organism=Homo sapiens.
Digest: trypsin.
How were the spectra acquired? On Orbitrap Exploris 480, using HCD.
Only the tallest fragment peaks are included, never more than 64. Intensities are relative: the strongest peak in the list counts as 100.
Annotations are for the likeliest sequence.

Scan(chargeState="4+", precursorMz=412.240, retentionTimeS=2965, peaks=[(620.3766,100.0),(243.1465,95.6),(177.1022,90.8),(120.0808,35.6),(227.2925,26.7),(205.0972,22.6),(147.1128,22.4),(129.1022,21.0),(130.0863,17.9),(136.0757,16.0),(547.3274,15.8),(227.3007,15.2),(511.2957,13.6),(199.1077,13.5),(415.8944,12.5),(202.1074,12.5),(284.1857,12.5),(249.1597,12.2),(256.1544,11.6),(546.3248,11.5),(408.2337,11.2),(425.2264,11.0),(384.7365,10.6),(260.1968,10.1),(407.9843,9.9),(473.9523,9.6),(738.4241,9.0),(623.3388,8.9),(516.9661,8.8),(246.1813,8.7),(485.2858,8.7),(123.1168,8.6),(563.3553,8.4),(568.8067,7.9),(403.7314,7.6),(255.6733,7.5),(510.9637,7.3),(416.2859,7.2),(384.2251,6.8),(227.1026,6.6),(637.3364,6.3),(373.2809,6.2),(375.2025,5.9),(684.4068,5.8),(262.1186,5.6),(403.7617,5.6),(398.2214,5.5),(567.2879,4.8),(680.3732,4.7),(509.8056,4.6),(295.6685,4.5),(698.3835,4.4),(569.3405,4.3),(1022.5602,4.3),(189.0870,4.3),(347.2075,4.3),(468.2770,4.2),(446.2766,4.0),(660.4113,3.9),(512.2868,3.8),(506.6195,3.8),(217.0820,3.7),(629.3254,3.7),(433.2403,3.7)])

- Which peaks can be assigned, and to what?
  y1 at 147.1128; y2 at 260.1968; y3 at 373.2809; y4^2+ at 255.6733; y6 at 738.4241; y12^3+ at 473.9523; y13^3+ at 516.9661; b2 at 227.1026; b7^2+ at 398.2214; b9 at 1022.5602; b10^2+ at 568.8067; b11^2+ at 637.3364; b11^3+ at 425.2264; y1-H2O at 129.1022; y1-NH3 at 130.0863; a2 at 199.1077; precursor-NH3^4+ at 407.9843; precursor-NH3^4+ M+1 at 408.2337

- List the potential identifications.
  {"PEALRDLLNNHILK": "99%"}

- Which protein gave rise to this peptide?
  Transforming growth factor-beta-induced protein ig-h3 (TGFBI, Q15582), residues 300 to 313.

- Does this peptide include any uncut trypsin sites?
  1 in total, after R5.

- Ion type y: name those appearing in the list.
  y1, y2, y3, y4, y6, y12 and y13.